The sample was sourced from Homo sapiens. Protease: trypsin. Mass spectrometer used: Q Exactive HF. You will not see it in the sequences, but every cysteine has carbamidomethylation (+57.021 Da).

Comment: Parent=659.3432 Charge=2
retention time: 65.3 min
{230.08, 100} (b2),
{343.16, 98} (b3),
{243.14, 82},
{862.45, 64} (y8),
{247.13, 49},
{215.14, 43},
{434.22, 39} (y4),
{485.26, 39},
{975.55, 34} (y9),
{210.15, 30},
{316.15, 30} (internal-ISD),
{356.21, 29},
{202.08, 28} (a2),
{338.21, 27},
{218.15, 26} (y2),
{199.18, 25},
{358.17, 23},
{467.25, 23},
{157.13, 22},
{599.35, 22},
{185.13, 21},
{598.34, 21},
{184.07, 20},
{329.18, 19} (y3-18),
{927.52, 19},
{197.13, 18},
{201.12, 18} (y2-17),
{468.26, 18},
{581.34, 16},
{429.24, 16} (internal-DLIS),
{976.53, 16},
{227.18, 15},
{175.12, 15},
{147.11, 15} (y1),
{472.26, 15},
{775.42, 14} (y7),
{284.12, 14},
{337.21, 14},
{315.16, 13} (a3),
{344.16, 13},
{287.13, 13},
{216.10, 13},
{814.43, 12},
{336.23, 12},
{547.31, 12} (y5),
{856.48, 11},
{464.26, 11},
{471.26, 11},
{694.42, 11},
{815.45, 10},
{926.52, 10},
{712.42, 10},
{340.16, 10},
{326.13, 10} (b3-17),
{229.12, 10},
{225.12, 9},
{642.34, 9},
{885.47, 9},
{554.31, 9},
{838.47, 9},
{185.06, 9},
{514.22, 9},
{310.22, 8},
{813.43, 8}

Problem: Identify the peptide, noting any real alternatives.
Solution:
* NDLISDLLSEAK - good

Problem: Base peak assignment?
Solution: The annotation at m/z 230.08 is b2, which stands for the first 2 residues (ND), charge 1+.